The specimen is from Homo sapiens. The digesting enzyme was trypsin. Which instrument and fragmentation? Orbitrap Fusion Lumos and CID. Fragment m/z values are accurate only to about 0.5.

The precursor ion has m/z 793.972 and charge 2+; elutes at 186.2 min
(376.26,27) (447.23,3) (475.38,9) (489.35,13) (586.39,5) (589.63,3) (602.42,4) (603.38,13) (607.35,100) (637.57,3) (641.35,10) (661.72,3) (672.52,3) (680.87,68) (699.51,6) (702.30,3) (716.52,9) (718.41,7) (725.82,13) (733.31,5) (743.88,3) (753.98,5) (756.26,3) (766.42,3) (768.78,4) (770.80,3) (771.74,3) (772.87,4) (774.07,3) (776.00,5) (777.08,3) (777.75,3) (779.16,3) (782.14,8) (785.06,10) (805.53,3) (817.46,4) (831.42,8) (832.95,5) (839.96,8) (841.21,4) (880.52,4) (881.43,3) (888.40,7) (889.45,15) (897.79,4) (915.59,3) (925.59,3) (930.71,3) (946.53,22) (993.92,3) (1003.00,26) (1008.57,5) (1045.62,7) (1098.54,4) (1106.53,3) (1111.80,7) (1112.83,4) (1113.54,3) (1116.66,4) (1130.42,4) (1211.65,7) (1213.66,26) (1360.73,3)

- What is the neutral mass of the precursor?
  Using (m/z − 1.00728) × 2, the mass is 1585.929 Da.

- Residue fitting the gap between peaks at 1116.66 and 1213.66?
  The two peaks differ by 97.00; this matches proline (P), residue mass 97.05.

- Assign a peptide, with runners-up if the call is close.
  LLFPAVDDNLLK[+229.1629]
How sure: 99%

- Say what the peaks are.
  {"376.26": "y1", "489.35": "y2", "602.42": "y3", "716.52": "y4", "831.42": "y5", "946.53": "y6", "1045.62": "y7", "1116.66": "y8", "1213.66": "y9", "607.35": "y9²⁺", "1360.73": "y10", "680.87": "y10²⁺", "641.35": "b6", "1098.54": "b10", "1211.65": "b11", "699.51": "y4-NH3", "785.06": "p-H2O²⁺"}